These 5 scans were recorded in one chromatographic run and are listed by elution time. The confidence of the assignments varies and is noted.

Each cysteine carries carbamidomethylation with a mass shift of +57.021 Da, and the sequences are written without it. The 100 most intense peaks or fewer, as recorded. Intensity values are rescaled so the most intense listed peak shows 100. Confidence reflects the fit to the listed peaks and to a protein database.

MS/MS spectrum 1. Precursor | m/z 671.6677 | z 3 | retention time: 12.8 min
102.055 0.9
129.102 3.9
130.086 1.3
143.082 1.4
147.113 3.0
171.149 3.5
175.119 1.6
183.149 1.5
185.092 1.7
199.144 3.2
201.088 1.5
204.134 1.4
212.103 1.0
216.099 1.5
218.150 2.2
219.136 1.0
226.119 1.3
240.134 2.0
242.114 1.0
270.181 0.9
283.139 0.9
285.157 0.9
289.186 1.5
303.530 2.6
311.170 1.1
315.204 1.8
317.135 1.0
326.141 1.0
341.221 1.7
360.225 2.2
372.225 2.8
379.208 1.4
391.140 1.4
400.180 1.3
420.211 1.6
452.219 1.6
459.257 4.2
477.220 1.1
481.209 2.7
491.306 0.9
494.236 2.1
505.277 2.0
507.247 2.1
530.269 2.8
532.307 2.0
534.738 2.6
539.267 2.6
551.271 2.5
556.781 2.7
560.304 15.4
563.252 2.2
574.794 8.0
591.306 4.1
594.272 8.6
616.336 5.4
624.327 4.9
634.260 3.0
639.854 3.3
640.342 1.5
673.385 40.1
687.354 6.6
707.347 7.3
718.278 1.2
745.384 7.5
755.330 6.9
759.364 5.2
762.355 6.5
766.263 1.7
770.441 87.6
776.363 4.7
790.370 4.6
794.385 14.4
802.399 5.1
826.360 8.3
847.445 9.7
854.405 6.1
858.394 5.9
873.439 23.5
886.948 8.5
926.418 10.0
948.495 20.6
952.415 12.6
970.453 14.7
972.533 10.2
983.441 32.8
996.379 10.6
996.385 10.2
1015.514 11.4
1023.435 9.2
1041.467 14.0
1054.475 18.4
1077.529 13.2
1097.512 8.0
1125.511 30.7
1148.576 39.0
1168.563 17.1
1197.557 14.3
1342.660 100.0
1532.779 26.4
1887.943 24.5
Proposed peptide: GSEGGVTHSSAATTPLTSGPAK [probable]
Stretches of unproven order: G1-A12
Matched peaks:
147.113 y1
218.150 y2
315.204 y3
372.225 y4
459.257 y5
560.304 y6
673.385 y7
770.441 y8
972.533 y10
1041.467 b12
129.102 y1-18
130.086 y1-17
952.415 b11-18
226.119 GPA internal
242.114 SGP internal
102.055 Imm-E

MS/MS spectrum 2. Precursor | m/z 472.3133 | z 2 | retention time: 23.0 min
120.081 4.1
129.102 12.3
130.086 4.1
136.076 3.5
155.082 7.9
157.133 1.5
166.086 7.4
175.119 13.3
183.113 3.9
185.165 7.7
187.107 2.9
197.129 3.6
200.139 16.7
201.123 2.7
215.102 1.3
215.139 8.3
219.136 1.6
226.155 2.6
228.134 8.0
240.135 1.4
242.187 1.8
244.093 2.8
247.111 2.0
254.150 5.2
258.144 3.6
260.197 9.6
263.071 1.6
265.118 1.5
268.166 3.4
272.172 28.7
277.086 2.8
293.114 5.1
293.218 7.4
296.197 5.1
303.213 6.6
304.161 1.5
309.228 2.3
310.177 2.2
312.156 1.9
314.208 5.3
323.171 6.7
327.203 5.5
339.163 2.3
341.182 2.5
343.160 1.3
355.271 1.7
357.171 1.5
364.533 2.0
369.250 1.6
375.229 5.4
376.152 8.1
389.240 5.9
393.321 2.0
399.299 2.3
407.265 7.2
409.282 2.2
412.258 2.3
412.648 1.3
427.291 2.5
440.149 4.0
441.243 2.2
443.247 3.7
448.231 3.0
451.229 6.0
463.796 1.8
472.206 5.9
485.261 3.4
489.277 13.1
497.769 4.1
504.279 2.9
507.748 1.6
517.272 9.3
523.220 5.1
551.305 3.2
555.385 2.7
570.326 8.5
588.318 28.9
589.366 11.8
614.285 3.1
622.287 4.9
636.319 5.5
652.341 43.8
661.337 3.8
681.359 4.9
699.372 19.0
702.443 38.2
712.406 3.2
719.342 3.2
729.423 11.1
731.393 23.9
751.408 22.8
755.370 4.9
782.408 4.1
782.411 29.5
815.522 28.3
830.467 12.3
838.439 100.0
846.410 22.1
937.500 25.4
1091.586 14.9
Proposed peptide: KLISILEK [likely]; KIISLLEK [unlikely]
The I/L forms fit the peaks equally well.
Matched peaks, assuming the first:
389.240 y3
589.366 y5
702.443 y6
815.522 y7
242.187 b2
355.271 b3
555.385 b5
129.102 y1-18
130.086 y1-17
258.144 y2-18
463.796 p-17^2
Looks chimeric with: NLVPGVSVYGEKR [z=3] - y1 175.119, b2 228.134, y2 303.213, b3 327.203, y4 489.277, y5 652.341, y6 751.408, y7 838.439, y10 1091.586

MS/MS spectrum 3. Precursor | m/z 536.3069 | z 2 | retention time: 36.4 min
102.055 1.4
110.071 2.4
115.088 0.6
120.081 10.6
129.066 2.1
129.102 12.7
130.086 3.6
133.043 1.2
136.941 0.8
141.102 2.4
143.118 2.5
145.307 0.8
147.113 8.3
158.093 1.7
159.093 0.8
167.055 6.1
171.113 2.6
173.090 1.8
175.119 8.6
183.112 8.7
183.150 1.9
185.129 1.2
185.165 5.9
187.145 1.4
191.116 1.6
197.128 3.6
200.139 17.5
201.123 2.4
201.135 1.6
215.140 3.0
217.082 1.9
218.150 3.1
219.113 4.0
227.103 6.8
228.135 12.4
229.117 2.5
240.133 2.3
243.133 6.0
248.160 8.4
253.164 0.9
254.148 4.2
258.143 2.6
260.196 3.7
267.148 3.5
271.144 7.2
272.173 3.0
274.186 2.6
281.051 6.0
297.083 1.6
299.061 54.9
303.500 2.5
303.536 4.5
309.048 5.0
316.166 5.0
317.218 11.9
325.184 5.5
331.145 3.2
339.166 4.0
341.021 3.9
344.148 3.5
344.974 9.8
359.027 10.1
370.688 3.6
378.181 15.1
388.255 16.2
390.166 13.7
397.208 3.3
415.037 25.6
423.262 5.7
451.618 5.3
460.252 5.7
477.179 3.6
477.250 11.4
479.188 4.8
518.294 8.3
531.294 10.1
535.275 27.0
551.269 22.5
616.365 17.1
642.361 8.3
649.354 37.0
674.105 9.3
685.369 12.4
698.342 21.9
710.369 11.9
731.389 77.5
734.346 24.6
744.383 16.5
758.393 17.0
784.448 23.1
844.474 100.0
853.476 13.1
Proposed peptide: GAVLDEVAGLK [confident]
Stretches of unproven order: G1-A2, E6-V7
Matched peaks:
147.113 y1
260.196 y2
317.218 y3
388.255 y4
616.365 y6
731.389 y7
844.474 y8
129.066 b2
228.135 b3
129.102 y1-18
130.086 y1-17
200.139 a3
102.055 Imm-E

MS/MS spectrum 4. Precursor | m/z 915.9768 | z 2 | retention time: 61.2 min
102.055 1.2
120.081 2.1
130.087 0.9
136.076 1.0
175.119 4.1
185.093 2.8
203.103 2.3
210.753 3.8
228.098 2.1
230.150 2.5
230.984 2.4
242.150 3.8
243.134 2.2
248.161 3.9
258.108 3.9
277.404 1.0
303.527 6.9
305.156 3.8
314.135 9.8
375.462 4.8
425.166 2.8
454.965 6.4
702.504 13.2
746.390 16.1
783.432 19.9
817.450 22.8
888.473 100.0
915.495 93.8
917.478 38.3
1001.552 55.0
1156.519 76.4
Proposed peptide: TTELEQQIAAAQEAVTK [probable]
Stretches of unproven order: E3-Q7, A11-V15, T16-K17
Matched peaks:
248.161 y2
746.390 y7
817.450 y8
888.473 y9
1001.552 y10
203.103 b2
130.087 y1-17
230.150 y2-18
185.093 b2-18
314.135 b3-18
242.150 QI internal
243.134 EL internal
258.108 EQ internal
102.055 Imm-E

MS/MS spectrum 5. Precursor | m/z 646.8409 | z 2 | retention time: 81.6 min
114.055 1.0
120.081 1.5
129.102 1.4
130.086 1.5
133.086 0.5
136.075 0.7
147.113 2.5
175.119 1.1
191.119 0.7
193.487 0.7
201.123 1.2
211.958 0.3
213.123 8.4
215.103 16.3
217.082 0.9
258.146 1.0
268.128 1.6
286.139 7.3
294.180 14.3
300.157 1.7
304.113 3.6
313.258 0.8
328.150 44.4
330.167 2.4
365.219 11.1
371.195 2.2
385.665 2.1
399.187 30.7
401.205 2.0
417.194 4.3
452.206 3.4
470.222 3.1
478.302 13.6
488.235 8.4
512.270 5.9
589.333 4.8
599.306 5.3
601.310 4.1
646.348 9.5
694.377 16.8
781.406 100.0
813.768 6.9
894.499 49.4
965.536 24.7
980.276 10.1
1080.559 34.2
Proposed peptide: (+42.01)-AVDALSSELAFK [confident]
Stretches of unproven order: S7-E8
Matched peaks:
147.113 y1
294.180 y2
365.219 y3
478.302 y4
694.377 y6
781.406 y7
894.499 y8
965.536 y9
1080.559 y10
114.055 b1
213.123 b2
328.150 b3
399.187 b4
512.270 b5
599.306 b6
129.102 y1-18
130.086 y1-17
589.333 y5-18
300.157 a3
371.195 a4
201.123 LS internal
215.103 VD internal
217.082 SE internal
286.139 VDA internal
304.113 SSE internal
330.167 SEL internal
401.205 SELA internal
417.194 LSSE internal
120.081 Imm-F

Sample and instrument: This sample is of Chlamydomonas reinhardtii origin. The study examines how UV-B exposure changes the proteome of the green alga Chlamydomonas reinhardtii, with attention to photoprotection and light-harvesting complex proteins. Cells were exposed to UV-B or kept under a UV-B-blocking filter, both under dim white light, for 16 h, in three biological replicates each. The digestion used trypsin. Instrument of acquisition: Q Exactive HF.